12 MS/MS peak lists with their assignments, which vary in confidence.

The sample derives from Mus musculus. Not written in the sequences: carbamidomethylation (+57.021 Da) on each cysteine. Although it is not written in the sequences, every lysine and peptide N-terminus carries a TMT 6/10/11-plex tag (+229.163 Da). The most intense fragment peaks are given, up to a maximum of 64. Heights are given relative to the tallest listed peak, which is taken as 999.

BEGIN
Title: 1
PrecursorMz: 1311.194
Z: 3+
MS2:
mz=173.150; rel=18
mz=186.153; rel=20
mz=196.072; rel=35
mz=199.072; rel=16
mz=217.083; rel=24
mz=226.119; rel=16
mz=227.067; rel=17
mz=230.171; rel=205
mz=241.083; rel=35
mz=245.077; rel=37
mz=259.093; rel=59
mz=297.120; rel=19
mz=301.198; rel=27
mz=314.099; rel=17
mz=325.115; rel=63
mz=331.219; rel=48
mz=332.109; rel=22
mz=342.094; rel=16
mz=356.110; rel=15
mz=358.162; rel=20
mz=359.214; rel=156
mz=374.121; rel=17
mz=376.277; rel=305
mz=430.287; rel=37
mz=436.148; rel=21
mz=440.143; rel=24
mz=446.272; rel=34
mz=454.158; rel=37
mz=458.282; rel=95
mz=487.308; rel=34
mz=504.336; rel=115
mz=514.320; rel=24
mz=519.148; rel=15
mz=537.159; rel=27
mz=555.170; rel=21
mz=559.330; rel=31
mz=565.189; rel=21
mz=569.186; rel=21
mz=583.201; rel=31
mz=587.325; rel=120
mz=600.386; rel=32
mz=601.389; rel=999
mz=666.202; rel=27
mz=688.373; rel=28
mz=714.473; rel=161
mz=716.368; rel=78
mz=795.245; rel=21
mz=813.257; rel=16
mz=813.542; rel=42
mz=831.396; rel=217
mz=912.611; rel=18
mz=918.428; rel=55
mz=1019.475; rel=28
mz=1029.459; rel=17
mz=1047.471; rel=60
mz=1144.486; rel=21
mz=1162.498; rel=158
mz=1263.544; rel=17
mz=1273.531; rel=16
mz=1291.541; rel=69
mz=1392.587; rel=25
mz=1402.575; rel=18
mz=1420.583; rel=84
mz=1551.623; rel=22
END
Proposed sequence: EVEEDSEDEEMS[+79.9663]EDEDDS[+79.9663]SGEEEVVIPQK (prob. 35%) / EVEEDSEDEEMS[+79.9663]EDEDDSS[+79.9663]GEEEVVIPQK (prob. 35%) / EVEEDSEDEEMSEDEDDS[+79.9663]S[+79.9663]GEEEVVIPQK (prob. 25%)
Localization is not certain.
Species: Mus musculus
Fragment ions for the leading candidate:
376.277 → y1
504.336 → y2
601.389 → y3
301.198 → y3++
714.473 → y4
813.542 → y5
912.611 → y6
359.214 → b1
458.282 → b2
587.325 → b3
716.368 → b4
831.396 → b5
918.428 → b6
1047.471 → b7
1162.498 → b8
1291.541 → b9
1420.583 → b10
1551.623 → b11
487.308 → y2-NH3
1029.459 → b7-H2O
1144.486 → b8-H2O
1273.531 → b9-H2O
1402.575 → b10-H2O
331.219 → a1
430.287 → a2
559.330 → a3
688.373 → a4
1019.475 → a7
1263.544 → a9
1392.587 → a10
199.072 → internal-SE-H2O
217.083 → internal-SE
226.119 → internal-PQ
227.067 → internal-ED-H2O
241.083 → internal-EE-H2O
245.077 → internal-ED
259.093 → internal-EE
314.099 → internal-EDS-H2O
332.109 → internal-EDS
356.110 → internal-EED-H2O
358.162 → internal-VEE
374.121 → internal-EED
230.171 → intact tag

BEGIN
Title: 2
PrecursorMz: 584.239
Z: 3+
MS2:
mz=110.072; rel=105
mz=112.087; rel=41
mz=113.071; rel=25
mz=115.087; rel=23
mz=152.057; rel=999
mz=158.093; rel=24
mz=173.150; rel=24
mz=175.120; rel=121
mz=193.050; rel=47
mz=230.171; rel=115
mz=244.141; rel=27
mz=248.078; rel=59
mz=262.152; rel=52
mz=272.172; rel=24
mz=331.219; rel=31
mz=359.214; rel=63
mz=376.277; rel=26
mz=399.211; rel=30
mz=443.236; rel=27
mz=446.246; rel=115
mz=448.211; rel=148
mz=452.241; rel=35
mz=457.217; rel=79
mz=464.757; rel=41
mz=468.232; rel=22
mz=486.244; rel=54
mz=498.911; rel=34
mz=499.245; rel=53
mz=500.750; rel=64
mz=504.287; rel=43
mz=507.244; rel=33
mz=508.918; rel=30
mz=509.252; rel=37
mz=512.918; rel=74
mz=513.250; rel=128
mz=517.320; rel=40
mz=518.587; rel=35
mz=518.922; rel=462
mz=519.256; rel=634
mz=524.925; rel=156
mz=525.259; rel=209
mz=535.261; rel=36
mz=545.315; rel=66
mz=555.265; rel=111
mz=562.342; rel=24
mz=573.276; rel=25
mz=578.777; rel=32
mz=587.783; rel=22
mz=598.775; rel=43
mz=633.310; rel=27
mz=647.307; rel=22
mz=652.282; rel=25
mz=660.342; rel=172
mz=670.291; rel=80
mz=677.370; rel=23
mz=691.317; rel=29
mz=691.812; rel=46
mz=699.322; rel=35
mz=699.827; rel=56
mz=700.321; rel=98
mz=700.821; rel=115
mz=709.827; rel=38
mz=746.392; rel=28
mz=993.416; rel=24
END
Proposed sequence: ESVDS[+79.9663]RDS[+79.9663]SHSR (prob. 75%) / ESVDS[+79.9663]RDSS[+79.9663]HSR (prob. 20%)
Localization is not certain.
Species: Mus musculus
Fragment ions for the leading candidate:
175.120 → y1
262.152 → y2
399.211 → y3
486.244 → y4
359.214 → b1
446.246 → b2
545.315 → b3
660.342 → b4
158.093 → y1-NH3
244.141 → y2-H2O
468.232 → y4-H2O
555.265 → y5-H3PO4
670.291 → y6-H3PO4
443.236 → b6-H3PO4++
500.750 → b7-H3PO4++
331.219 → a1
517.320 → a3
110.072 → imm H
112.087 → imm R-NH3
230.171 → intact tag

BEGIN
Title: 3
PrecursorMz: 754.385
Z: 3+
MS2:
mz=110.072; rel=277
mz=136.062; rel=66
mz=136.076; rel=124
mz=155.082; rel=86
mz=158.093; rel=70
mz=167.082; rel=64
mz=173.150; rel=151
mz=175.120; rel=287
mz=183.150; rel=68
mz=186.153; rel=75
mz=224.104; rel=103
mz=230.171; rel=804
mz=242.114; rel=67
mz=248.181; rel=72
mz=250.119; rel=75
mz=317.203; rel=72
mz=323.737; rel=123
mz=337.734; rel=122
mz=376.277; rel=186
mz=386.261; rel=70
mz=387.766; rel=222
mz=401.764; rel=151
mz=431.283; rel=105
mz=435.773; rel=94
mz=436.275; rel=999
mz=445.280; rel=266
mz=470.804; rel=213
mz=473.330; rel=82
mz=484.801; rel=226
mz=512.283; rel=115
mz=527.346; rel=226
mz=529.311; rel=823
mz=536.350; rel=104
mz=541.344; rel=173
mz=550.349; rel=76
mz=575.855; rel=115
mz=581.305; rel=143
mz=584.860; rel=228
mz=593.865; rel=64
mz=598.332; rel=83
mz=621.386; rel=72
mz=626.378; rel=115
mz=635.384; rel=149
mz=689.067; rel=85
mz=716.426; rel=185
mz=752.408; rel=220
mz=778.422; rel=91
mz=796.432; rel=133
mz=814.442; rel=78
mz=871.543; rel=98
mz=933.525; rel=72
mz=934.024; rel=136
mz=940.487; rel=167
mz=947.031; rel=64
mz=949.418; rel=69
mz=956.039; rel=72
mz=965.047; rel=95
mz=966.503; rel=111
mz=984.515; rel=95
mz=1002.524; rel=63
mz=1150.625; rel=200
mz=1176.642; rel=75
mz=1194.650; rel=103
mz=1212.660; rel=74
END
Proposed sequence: SKQS[+79.9663]PISTPTS[+79.9663]PGSLR (prob. 90%)
Calculated mass: 2260.1271 Da | Explained intensity: 49% | Species: Mus musculus
Fragment ions:
175.120 → y1
529.311 → y5
317.203 → b1
337.734 → b2++
401.764 → b3++
158.093 → y1-NH3
512.283 → y5-NH3
598.332 → y6-H3PO4
796.432 → y8-H3PO4
984.515 → y10-H3PO4
1194.650 → y12-H3PO4
871.543 → b4-H3PO4
436.275 → b4-H3PO4++
484.801 → b5-H3PO4++
541.344 → b6-H3PO4++
584.860 → b7-H3PO4++
635.384 → b8-H3PO4++
155.082 → internal-PG
224.104 → internal-PGS-H2O
242.114 → internal-PGS
230.171 → intact tag

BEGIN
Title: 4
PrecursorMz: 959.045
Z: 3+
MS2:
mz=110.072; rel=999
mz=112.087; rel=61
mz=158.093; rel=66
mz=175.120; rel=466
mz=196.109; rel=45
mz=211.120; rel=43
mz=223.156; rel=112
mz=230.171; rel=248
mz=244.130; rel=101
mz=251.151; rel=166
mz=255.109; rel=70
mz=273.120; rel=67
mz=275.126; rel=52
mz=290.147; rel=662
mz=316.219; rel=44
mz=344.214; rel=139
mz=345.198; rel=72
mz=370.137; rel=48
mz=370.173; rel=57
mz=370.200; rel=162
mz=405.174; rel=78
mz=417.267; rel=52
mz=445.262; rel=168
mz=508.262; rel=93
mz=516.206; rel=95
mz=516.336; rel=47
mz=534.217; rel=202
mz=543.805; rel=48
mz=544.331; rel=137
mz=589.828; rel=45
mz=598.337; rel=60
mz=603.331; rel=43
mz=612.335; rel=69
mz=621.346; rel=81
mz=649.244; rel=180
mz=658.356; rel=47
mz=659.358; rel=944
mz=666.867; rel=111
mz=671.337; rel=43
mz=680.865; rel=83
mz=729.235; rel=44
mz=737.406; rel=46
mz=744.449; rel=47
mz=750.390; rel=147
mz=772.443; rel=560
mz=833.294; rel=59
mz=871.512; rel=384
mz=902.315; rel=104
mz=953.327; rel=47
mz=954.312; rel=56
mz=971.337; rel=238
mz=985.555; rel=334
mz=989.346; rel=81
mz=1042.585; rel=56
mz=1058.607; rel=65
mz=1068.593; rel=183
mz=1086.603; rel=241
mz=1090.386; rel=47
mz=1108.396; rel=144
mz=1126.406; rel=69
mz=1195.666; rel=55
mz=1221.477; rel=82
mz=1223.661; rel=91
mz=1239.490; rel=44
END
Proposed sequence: NTVDLVNTHHLHS[+79.9663]S[+79.9663]S[+79.9663]DDEDDR (prob. 99%)
Calculated mass: 2874.1099 Da | Explained intensity: 76% | Species: Mus musculus
Fragment ions:
175.120 → y1
290.147 → y2
405.174 → y3
534.217 → y4
649.244 → y5
344.214 → b1
445.262 → b2
544.331 → b3
659.358 → b4
772.443 → b5
871.512 → b6
985.555 → b7
1086.603 → b8
1223.661 → b9
612.335 → b9++
680.865 → b10++
737.406 → b11++
158.093 → y1-NH3
273.120 → y2-NH3
516.206 → y4-H2O
833.294 → y7-H3PO4
1068.593 → b8-H2O
603.331 → b9-H2O++
316.219 → a1
417.267 → a2
516.336 → a3
744.449 → a5
1058.607 → a8
1195.666 → a9
223.156 → internal-HL-CO
251.151 → internal-HL
275.126 → internal-HH
110.072 → imm H
112.087 → imm R-NH3
230.171 → intact tag

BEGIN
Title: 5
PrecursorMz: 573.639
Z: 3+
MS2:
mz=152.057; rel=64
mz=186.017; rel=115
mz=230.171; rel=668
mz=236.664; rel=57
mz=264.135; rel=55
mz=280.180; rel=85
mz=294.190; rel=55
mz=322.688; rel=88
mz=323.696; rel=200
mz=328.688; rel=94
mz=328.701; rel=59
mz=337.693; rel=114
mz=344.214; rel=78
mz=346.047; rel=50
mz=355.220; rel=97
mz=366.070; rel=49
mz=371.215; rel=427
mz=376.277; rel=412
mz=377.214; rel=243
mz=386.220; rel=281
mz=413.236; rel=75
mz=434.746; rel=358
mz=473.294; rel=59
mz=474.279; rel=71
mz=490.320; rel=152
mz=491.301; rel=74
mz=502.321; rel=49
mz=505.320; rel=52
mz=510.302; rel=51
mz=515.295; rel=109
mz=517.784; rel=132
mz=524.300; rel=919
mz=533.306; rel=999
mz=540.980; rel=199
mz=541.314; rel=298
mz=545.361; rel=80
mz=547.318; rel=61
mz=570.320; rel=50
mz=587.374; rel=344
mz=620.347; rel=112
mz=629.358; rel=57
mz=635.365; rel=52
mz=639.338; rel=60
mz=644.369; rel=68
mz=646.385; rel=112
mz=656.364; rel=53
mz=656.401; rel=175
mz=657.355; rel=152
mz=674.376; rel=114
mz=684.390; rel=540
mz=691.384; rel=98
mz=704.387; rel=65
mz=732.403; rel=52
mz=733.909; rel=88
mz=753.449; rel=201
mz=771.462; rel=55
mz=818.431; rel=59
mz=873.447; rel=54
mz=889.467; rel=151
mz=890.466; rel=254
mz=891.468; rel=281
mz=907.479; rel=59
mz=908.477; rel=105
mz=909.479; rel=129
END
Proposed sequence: RNSSPPPS[+79.9663]PNK (prob. 98%)
Calculated mass: 1717.8918 Da | Explained intensity: 37% | Species: Mus musculus
Fragment ions:
376.277 → y1
490.320 → y2
587.374 → y3
294.190 → y3++
674.376 → b4
337.693 → b4++
386.220 → b5++
434.746 → b6++
473.294 → y2-NH3
328.701 → y4-H3PO4++
570.320 → b3-NH3
656.364 → b4-H2O
657.355 → b4-NH3
328.688 → b4-H2O++
377.214 → b5-H2O++
517.784 → b8-H3PO4++
646.385 → a4
540.980 → prec-H3PO4+++
230.171 → intact tag
541.314 → prec-H3PO4+++ iso1

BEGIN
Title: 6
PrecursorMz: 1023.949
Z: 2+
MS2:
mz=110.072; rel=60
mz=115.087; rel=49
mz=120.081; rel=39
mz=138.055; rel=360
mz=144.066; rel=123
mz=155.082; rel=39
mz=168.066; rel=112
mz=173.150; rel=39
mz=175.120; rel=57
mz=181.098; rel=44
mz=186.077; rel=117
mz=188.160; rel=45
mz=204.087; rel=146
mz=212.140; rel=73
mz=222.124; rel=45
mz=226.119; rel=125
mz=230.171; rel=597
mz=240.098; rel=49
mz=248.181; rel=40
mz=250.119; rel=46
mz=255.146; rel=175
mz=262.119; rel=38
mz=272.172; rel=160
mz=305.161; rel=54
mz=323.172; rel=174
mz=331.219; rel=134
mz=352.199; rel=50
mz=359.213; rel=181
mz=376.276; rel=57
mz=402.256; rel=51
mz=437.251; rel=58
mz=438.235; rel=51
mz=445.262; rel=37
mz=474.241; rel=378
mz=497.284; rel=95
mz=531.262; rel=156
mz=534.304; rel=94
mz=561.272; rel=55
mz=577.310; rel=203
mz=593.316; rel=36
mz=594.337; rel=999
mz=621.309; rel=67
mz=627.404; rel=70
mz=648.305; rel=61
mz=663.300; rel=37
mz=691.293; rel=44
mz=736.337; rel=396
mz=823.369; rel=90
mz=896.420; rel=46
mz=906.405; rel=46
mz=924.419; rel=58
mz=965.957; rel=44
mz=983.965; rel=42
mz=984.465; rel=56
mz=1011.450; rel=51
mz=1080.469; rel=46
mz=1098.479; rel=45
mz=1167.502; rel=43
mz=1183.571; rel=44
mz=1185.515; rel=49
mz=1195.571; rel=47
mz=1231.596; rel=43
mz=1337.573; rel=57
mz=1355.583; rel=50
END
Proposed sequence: EDFDSTSSSST[+79.9663]PPQPR (prob. 70%) / EDFDSTSSSS[+79.9663]TPPQPR (prob. 20%) / EDFDSTSSS[+79.9663]STPPQPR (prob. 5%)
Localization is not certain.
Species: Mus musculus
Fragment ions for the leading candidate:
175.120 → y1
272.172 → y2
497.284 → y4
594.337 → y5
359.213 → b1
474.241 → b2
621.309 → b3
736.337 → b4
823.369 → b5
924.419 → b6
1011.450 → b7
1098.479 → b8
1185.515 → b9
255.146 → y2-NH3
577.310 → y5-NH3
906.405 → b6-H2O
1080.469 → b8-H2O
1167.502 → b9-H2O
1355.583 → b11-H3PO4
331.219 → a1
593.316 → a3
896.420 → a6
226.119 → internal-PQ
323.172 → internal-PPQ
120.081 → imm F
230.171 → intact tag

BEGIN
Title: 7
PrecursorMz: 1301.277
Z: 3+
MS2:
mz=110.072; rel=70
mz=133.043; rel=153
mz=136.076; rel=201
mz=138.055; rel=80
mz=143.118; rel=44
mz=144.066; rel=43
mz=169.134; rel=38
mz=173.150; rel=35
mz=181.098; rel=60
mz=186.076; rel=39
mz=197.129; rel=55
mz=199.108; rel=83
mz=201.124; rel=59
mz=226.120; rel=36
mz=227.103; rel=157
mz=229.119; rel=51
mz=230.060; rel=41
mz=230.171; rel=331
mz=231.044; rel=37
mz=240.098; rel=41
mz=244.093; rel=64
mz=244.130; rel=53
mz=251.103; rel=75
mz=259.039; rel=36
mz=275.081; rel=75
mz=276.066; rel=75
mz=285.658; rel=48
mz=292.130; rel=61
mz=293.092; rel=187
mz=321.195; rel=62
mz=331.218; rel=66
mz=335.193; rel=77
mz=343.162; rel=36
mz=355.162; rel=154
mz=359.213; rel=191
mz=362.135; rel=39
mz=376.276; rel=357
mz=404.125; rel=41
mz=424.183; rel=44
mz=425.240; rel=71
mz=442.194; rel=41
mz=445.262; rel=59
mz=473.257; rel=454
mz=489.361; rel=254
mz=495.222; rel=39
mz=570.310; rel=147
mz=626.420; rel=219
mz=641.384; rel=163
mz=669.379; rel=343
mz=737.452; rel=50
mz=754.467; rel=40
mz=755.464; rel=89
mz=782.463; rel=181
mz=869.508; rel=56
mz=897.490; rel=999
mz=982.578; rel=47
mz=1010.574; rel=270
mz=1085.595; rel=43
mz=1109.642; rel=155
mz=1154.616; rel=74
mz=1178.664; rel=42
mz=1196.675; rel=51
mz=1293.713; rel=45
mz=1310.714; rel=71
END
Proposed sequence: ENPVLDIVSNPEQSAVEQGDSNS[+79.9663]S[+79.9663]FNEHLK (prob. 35%) / ENPVLDIVSNPEQSAVEQGDS[+79.9663]NSS[+79.9663]FNEHLK (prob. 30%) / ENPVLDIVSNPEQS[+79.9663]AVEQGDSNSS[+79.9663]FNEHLK (prob. 20%) / ENPVLDIVSNPEQSAVEQGDS[+79.9663]NS[+79.9663]SFNEHLK (prob. 5%)
Localization is not certain.
Species: Mus musculus
Fragment ions for the leading candidate:
376.276 → y1
489.361 → y2
626.420 → y3
755.464 → y4
869.508 → y5
359.213 → b1
473.257 → b2
570.310 → b3
669.379 → b4
782.463 → b5
897.490 → b6
1010.574 → b7
1109.642 → b8
1196.675 → b9
1310.714 → b10
737.452 → y4-H2O
1085.595 → y7-H3PO4
1178.664 → b9-H2O
331.218 → a1
445.262 → a2
641.384 → a4
754.467 → a5
982.578 → a7
169.134 → internal-PV-CO
197.129 → internal-PV
199.108 → internal-PE-CO
201.124 → internal-LD-CO
227.103 → internal-PE
229.119 → internal-LD
244.093 → internal-NE
355.162 → internal-PEQ
425.240 → internal-PVLD
442.194 → internal-PEQS
110.072 → imm H
230.171 → intact tag

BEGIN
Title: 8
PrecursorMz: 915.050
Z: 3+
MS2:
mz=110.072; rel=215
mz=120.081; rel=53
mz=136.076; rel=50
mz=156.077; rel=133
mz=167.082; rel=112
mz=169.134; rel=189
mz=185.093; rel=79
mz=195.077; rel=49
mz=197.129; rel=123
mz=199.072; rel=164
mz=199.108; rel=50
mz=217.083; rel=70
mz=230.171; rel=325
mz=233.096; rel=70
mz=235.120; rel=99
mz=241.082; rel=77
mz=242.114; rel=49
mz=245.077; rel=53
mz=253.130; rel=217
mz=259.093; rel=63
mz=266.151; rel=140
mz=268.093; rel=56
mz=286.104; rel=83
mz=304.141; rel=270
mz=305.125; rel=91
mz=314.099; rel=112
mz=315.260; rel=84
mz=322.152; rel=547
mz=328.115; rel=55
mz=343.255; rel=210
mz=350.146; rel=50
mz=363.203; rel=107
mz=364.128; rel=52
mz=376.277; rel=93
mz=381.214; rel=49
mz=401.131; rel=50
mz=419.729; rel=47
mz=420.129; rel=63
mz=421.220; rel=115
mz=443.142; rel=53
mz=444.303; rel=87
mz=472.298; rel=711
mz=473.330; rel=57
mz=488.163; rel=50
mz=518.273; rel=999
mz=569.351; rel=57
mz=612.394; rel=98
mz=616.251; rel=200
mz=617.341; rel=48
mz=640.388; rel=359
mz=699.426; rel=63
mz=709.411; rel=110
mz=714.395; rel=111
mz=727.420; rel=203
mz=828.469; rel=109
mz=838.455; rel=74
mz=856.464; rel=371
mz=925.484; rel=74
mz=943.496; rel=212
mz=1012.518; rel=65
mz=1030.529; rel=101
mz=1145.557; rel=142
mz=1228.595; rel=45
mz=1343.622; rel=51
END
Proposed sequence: LEPASESSDTDEEMT[+79.9663]PVPVS[+79.9663]PH (prob. 98%)
Calculated mass: 2742.1223 Da | Explained intensity: 79% | Species: Mus musculus
Fragment ions:
156.077 → y1
253.130 → y2
420.129 → y3
616.251 → y5
343.255 → b1
472.298 → b2
569.351 → b3
640.388 → b4
727.420 → b5
856.464 → b6
943.496 → b7
1030.529 → b8
1145.557 → b9
235.120 → y2-H2O
322.152 → y3-H3PO4
421.220 → y4-H3PO4
518.273 → y5-H3PO4
617.341 → y6-H3PO4
714.395 → y7-H3PO4
709.411 → b5-H2O
838.455 → b6-H2O
925.484 → b7-H2O
1012.518 → b8-H2O
1228.595 → b10-H2O
1343.622 → b11-H2O
315.260 → a1
444.303 → a2
612.394 → a4
699.426 → a5
828.469 → a6
169.134 → internal-PV-CO
197.129 → internal-PV
199.072 → internal-SE-H2O
217.083 → internal-SE
241.082 → internal-EE-H2O
245.077 → internal-DE
259.093 → internal-EE
364.128 → internal-PVS[+79.9663]
110.072 → imm H
230.171 → intact tag

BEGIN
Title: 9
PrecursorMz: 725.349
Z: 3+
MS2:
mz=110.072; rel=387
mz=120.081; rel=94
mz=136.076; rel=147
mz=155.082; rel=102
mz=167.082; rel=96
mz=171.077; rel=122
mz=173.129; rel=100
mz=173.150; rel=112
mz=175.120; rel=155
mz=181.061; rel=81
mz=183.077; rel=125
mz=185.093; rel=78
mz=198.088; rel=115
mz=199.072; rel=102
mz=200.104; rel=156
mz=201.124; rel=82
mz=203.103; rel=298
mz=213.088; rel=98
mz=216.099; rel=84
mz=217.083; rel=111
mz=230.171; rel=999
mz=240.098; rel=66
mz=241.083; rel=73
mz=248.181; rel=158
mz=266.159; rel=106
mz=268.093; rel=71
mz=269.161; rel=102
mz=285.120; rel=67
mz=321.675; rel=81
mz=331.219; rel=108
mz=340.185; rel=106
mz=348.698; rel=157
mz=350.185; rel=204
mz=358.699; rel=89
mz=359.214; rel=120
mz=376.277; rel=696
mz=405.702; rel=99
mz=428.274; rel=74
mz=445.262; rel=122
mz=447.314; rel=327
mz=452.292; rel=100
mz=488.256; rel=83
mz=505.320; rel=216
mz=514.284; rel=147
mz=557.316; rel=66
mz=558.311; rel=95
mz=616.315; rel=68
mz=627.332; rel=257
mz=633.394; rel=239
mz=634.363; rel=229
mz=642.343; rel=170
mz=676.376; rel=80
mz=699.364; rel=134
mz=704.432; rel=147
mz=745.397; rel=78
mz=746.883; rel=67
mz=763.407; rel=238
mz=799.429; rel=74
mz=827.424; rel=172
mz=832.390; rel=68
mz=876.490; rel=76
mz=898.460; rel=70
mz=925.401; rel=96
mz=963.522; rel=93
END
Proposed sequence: TNS[+79.9663]QGQASQSLEEEK (prob. 99%)
Calculated mass: 2173.0306 Da | Explained intensity: 38% | Species: Mus musculus
Fragment ions:
376.277 → y1
505.320 → y2
634.363 → y3
763.407 → y4
876.490 → y5
963.522 → y6
331.219 → b1
445.262 → b2
925.401 → b6
745.397 → y4-H2O
514.284 → b3-H3PO4
642.343 → b4-H3PO4
699.364 → b5-H3PO4
827.424 → b6-H3PO4
898.460 → b7-H3PO4
230.171 → intact tag

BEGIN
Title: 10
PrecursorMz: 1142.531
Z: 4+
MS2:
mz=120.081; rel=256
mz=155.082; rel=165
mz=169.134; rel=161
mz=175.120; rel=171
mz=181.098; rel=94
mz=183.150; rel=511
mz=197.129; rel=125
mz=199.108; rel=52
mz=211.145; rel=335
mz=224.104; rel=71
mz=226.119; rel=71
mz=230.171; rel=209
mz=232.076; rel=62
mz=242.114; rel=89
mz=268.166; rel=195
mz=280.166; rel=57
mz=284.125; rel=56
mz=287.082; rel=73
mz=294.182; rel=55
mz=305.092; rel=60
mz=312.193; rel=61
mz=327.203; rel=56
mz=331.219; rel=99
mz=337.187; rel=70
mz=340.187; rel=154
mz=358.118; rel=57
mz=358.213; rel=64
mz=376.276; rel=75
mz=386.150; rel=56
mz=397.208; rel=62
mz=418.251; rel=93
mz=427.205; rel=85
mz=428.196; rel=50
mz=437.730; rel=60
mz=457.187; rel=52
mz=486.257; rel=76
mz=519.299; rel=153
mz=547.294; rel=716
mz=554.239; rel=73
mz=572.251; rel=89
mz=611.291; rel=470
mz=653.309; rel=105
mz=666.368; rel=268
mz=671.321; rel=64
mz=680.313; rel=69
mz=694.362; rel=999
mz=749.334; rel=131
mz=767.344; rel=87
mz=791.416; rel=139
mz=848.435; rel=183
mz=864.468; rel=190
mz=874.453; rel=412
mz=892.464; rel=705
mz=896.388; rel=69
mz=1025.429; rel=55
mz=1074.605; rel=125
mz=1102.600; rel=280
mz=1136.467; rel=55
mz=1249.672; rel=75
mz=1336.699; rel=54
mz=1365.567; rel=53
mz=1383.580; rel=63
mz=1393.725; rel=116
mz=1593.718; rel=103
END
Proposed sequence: no confident match

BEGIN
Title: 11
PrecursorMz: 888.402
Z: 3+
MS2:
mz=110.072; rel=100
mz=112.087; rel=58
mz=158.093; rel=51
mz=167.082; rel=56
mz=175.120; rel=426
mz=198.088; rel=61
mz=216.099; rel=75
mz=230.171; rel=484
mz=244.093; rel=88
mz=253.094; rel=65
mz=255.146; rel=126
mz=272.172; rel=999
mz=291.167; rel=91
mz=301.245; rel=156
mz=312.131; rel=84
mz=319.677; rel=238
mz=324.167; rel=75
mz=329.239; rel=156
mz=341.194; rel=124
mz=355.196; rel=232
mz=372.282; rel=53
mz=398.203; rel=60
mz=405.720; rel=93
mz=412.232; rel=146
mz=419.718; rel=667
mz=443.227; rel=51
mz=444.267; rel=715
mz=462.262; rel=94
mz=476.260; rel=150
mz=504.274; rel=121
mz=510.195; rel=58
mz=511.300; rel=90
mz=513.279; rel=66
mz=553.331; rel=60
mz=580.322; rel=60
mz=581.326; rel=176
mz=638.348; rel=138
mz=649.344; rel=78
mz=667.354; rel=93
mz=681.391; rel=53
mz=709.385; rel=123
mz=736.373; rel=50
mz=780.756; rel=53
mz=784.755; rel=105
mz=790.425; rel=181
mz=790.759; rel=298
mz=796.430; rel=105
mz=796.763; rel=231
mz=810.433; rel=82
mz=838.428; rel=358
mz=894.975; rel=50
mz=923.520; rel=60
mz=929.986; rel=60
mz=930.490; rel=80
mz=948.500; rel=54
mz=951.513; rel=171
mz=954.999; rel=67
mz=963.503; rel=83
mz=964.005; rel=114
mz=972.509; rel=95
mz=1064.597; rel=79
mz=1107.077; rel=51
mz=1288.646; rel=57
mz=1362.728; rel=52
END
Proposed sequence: VDHGAEIITQS[+79.9663]PS[+79.9663]RSSVAS[+79.9663]PR (prob. 20%) / VDHGAEIITQS[+79.9663]PSRS[+79.9663]SVAS[+79.9663]PR (prob. 15%) / VDHGAEIIT[+79.9663]QS[+79.9663]PSRSSVAS[+79.9663]PR (prob. 15%) / VDHGAEIITQS[+79.9663]PSRSS[+79.9663]VAS[+79.9663]PR (prob. 10%)
Localization is not certain.
Fragment ions for the leading candidate:
175.120 → y1
272.172 → y2
329.239 → b1
444.267 → b2
581.326 → b3
291.167 → b3++
638.348 → b4
319.677 → b4++
709.385 → b5
355.196 → b5++
838.428 → b6
419.718 → b6++
951.513 → b7
476.260 → b7++
1064.597 → b8
158.093 → y1-NH3
255.146 → y2-NH3
341.194 → y3-H3PO4
412.232 → y4-H3PO4
511.300 → y5-H3PO4
1362.728 → b11-H3PO4
301.245 → a1
553.331 → a3
681.391 → a5
810.433 → a6
923.520 → a7
253.094 → internal-DH
510.195 → internal-ITQS[+79.9663]
110.072 → imm H
112.087 → imm R-NH3
230.171 → intact tag

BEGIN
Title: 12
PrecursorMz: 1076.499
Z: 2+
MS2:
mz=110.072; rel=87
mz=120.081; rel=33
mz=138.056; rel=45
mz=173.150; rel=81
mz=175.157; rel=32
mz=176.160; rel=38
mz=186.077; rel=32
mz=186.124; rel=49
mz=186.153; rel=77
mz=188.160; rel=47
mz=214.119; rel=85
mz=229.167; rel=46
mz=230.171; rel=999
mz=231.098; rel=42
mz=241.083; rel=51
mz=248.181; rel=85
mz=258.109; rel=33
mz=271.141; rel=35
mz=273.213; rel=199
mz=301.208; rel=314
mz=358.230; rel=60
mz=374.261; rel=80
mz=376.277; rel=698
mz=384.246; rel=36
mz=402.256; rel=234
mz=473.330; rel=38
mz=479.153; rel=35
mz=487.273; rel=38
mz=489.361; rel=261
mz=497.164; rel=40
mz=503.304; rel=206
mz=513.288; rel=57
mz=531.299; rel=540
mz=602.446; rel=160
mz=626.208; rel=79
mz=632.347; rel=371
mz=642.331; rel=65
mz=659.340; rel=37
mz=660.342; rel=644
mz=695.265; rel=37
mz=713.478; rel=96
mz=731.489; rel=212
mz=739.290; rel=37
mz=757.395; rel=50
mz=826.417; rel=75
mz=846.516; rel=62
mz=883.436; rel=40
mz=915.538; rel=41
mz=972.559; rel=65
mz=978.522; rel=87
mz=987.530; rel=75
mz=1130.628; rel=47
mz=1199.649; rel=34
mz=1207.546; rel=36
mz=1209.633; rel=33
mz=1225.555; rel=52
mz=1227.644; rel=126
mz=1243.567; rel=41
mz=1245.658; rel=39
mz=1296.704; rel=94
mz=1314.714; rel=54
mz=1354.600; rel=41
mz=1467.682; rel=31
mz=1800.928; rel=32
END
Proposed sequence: ATEEPS[+79.9663]GTGS[+79.9663]DELIK (prob. 95%)
Calculated mass: 2150.9791 Da | Explained intensity: 73% | Species: Mus musculus
Fragment ions:
376.277 → y1
489.361 → y2
602.446 → y3
731.489 → y4
846.516 → y5
301.208 → b1
402.256 → b2
531.299 → b3
660.342 → b4
757.395 → b5
713.478 → y4-H2O
915.538 → y6-H3PO4
972.559 → y7-H3PO4
1130.628 → y9-H3PO4
384.246 → b2-H2O
513.288 → b3-H2O
642.331 → b4-H2O
826.417 → b6-H3PO4
883.436 → b7-H3PO4
273.213 → a1
374.261 → a2
503.304 → a3
632.347 → a4
231.098 → internal-TE
230.171 → intact tag